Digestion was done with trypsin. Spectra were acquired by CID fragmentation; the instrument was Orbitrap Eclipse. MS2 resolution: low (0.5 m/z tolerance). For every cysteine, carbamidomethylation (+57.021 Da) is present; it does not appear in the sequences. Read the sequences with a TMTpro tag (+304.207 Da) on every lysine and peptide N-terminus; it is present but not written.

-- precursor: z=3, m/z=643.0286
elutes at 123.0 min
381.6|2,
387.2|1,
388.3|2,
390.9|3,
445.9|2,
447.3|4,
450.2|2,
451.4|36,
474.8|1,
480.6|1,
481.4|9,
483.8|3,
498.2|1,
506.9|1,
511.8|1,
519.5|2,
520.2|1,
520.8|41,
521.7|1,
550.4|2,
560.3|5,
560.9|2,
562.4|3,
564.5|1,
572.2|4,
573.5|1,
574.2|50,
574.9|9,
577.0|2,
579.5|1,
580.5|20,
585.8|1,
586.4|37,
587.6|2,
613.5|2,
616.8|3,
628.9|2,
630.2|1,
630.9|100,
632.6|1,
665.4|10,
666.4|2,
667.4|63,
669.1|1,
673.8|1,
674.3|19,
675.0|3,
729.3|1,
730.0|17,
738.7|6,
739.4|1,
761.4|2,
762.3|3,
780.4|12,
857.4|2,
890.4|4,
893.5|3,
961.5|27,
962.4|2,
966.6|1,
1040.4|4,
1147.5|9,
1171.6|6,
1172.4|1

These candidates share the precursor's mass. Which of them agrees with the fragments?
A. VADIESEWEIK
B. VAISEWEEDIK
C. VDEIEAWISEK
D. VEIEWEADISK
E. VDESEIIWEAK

Candidate C, VDEIEAWISEK. Matched b and y ions by option: 4 for A, 5 for B, 13 for C, 6 for D and 3 for E.

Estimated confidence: firm
Matched peaks: 390.9 (y4^2), 445.9 (b5^2), 451.4 (y1), 481.4 (b6^2), 483.8 (y5^2), 562.4 (y2-H2O), 574.2 (b7^2), 580.5 (y2), 630.9 (b8^2), 665.4 (b9-H2O^2), 667.4 (y3), 674.3 (b9^2), 730.0 (b10-H2O^2), 780.4 (y4), 890.4 (b5), 961.5 (b6), 962.4 (b6+i), 1147.5 (b7)